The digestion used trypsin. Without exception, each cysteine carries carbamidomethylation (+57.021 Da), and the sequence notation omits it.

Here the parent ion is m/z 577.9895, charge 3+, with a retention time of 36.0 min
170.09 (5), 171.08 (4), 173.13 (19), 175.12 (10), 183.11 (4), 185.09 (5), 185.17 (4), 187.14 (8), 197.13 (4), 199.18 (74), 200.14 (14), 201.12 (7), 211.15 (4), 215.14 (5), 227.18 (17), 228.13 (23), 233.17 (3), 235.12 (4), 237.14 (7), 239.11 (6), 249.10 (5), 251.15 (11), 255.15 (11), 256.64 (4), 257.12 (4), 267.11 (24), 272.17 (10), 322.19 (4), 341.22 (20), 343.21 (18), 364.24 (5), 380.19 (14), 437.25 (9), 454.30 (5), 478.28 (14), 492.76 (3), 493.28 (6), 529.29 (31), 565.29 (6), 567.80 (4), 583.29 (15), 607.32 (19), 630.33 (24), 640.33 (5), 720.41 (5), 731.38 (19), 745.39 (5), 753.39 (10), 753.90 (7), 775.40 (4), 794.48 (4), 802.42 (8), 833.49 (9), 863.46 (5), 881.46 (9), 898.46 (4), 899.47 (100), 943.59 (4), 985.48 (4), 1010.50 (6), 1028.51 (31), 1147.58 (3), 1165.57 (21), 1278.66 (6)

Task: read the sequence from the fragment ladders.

With m/z 577.9895 and charge 3+, the precursor has a neutral mass of 1730.947 Da.

With water plus a proton (19.018) as the starting point, the y ladder from the C-terminus reads:
y1 175.12: +156.10 = R
y2 272.17: +97.05 = P
y3 343.21: +71.04 = A
y4 529.29: +186.08 = W
y5 630.33: +101.04 = T
y6 731.38: +101.05 = T
y7 802.42: +71.04 = A
y8 899.47: +97.05 = P
y9 1028.51: +129.04 = E
y10 1165.57: +137.06 = H
y11 1278.66: +113.09 = L/I
Interval from the last y ion to the full peptide (MH+): 453.29 = an open gap

b fragments, read from the N-terminus, starting with one proton (1.007):
b2 227.18: +226.17 = a gap consistent with L/I + L/I
b3 341.22: +114.04 = N
b4 454.30: +113.08 = L/I
b(n) 833.49: +379.19 = an open gap

Putting the steps together: <226.17>NLLHEPATTWAPR. This is not a full sequence. Mass does not tell L from I, so L stands for either.

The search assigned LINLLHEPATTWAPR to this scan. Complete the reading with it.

LI accounts for the 226.17 gap (calc. 226.168).
Calculated mass 1730.947 Da; observed 1730.947 Da.

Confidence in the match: 0.99
Peak annotations: 175.12 = y1 | 199.18 = a2 | 200.14 = int(IN-CO) | 227.18 = b2 | 228.13 = int(IN) | 239.11 = int(HE-CO) | 249.10 = int(HE-H2O) | 251.15 = int(LH) | 255.15 = y2-NH3 | 256.64 = y4-NH3²⁺ | 267.11 = int(HE) | 272.17 = y2 | 341.22 = b3 | 343.21 = y3 | 364.24 = int(LLH) | 380.19 = int(LHE) | 454.30 = b4 | 478.28 = int(NLLH) | 493.28 = int(LLHE) | 529.29 = y4 | 583.29 = y10²⁺ | 630.33 = y5 | 731.38 = y6 | 753.39 = y13²⁺ | 802.42 = y7 | 833.49 = b7 | 881.46 = y8-H2O | 899.47 = y8 | 1010.50 = y9-H2O | 1028.51 = y9 | 1147.58 = y10-H2O | 1165.57 = y10 | 1278.66 = y11